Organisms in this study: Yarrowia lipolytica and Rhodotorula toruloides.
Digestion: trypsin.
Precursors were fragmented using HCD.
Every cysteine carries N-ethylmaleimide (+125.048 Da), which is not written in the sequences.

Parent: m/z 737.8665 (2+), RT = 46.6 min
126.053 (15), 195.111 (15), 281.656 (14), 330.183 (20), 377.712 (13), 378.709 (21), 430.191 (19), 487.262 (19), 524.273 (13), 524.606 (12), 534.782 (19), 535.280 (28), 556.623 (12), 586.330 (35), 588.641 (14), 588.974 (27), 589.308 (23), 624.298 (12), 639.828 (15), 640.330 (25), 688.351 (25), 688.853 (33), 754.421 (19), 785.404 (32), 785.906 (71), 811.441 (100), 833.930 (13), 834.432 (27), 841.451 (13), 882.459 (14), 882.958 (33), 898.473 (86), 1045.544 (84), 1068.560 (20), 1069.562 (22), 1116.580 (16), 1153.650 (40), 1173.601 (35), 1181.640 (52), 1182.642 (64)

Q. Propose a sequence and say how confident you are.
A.
* SDVGAFSPQVGTGPR (prob. 99%)

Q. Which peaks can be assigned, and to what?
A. [(430.191, "b5"), (487.262, "y5"), (586.330, "y6"), (811.441, "y8"), (898.473, "y9"), (1045.544, "y10"), (1116.580, "y11"), (1173.601, "y12")]
Likely also present: GRGPPPPPPSAGLPPPPPPPGADSPAPGERK [z=4] - y7 754.421, y8 841.451, b12 1068.560, b13 1181.640